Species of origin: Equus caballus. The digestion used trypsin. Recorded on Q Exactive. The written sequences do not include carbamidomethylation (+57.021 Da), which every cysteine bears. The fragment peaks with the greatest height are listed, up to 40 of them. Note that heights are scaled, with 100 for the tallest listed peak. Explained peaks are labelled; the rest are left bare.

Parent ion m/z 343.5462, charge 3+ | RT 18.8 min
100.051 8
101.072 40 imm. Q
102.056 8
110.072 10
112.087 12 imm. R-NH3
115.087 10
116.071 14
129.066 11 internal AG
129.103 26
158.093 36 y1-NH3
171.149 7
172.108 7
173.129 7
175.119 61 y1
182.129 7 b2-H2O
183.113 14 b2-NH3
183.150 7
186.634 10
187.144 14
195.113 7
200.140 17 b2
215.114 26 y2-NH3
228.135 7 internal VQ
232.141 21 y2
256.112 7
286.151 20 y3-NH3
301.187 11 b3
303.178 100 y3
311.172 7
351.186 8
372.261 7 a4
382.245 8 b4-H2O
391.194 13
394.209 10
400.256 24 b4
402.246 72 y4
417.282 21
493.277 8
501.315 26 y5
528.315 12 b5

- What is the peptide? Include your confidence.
  KATVQVVAGR
Probability correct: 0.99

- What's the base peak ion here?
  Peak at m/z 303.178, assigned y3: the last 3 residues (AGR), charge 1+.